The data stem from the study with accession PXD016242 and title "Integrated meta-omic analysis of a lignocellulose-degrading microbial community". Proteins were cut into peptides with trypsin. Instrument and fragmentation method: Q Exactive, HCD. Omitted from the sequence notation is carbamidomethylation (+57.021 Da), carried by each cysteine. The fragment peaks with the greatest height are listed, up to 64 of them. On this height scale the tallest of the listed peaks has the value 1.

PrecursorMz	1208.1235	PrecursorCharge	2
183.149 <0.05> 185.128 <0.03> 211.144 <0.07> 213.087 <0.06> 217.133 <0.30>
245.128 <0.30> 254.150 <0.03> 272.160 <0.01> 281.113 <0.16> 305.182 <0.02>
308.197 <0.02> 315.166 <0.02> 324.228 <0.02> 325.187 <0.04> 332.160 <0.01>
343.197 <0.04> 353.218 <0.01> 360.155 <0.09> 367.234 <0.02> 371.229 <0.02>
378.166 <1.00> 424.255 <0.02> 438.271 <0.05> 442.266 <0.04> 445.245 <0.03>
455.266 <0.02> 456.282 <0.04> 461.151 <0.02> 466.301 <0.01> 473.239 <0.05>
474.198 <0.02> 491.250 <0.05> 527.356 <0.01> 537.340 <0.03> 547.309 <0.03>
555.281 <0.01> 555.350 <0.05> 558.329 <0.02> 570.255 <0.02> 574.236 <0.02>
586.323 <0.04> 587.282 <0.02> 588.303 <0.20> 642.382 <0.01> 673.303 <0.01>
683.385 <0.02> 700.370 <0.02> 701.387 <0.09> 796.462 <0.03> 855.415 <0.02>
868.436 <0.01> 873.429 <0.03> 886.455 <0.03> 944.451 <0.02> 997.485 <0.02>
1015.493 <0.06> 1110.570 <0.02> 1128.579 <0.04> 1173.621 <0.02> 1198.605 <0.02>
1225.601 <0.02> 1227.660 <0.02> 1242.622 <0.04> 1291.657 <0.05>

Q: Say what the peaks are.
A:
| m/z | ion |
|---|---|
| 183.149 | int(LP-28) |
| 185.128 | b2 |
| 211.144 | int(LP) |
| 213.087 | int(PD) |
| 217.133 | int(PF-28) |
| 245.128 | int(PF) |
| 254.150 | int(IAS-18) |
| 272.160 | int(IAS) |
| 281.113 | y2 |
| 308.197 | int(PLP) |
| 324.228 | int(ILP) |
| 325.187 | b4-18 |
| 343.197 | b4 |
| 360.155 | y3-18 |
| 371.229 | int(ASLV) |
| 378.166 | y3 |
| 438.271 | b5-18 |
| 455.266 | int(PLPF) |
| 456.282 | b5 |
| 461.151 | int(SDEE) |
| 473.239 | y4-18 |
| 474.198 | int(NPDF) |
| 491.250 | y4 |
| 527.356 | a6 |
| 537.340 | b6-18 |
| 555.350 | b6 |
| 586.323 | int(PDFIL) |
| 588.303 | y5 |
| 642.382 | b7 |
| 701.387 | y6 |
| 796.462 | y7-18 |
| 868.436 | b9-18 |
| 886.455 | b9 |
| 997.485 | b10-18 |
| 1015.493 | b10 |
| 1110.570 | b11-18 |
| 1128.579 | b11 |
| 1173.621 | y10 |
| 1225.601 | b12-17 |
| 1242.622 | b12 |

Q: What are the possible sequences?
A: AIASLVSDEELNPDFILPLPFD (0.99)

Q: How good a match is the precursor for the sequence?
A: Calculated m/z: 1208.1201; error: +2.8 ppm.

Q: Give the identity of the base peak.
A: Identity of m/z 378.166: y3 - the last 3 residues (PFD), charge 1+.